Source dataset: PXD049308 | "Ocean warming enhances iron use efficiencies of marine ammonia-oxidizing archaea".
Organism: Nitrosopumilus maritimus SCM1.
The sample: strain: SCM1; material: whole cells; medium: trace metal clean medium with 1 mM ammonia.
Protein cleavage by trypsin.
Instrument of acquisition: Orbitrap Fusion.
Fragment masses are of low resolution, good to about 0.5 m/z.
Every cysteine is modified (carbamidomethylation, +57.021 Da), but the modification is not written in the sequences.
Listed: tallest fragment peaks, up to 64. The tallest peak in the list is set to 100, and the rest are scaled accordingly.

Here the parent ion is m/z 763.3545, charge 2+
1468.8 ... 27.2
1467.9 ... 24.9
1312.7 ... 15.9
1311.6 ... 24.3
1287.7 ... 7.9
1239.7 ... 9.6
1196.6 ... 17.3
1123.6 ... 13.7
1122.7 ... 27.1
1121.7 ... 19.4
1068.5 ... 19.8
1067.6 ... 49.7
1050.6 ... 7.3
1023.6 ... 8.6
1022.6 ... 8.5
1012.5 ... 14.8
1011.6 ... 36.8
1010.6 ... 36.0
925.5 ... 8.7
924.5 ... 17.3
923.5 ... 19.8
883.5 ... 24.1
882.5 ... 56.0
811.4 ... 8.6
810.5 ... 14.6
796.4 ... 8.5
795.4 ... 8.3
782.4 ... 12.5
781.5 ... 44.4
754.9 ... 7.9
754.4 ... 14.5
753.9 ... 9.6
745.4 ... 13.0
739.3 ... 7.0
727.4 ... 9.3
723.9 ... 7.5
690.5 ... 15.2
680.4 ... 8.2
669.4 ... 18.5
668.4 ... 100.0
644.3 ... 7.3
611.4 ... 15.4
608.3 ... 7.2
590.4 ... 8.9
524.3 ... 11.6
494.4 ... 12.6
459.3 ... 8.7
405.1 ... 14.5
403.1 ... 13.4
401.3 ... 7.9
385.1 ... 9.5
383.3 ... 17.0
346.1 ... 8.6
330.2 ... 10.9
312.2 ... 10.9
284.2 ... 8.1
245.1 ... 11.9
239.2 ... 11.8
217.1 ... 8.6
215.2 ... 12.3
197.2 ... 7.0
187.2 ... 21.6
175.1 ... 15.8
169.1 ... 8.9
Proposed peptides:
  LTDEGQTIGSSMMR - very high
Modified residues: none
Molecular formula: C60H104N18O24S2
Precursor mass error: +2.1 ppm
Protein: Iron (Metal) dependent repressor, DtxR family (Nmar_0113, A9A152)
Taxon: Nitrosopumilus maritimus
Observed mass: 1524.694 Da
Fragment matches: 668.4 y6; 882.5 y8; 1067.6 y10; 781.5 y7; 1010.6 y9; 1311.6 y12; 883.5 y8 13C; 187.2 a2; 1068.5 y10 13C; 669.4 y6 13C; 1196.6 y11; 1312.7 y12 13C; 175.1 y1; 611.4 y5; 754.4 p-H2O++; 745.4 b7; 782.4 y7 13C; 215.2 b2; 524.3 y4; 330.2 b3; 312.2 b3-H2O; 727.4 b7-H2O; 459.3 b4; 644.3 b6; 1050.6 y10-NH3; 197.2 b2-H2O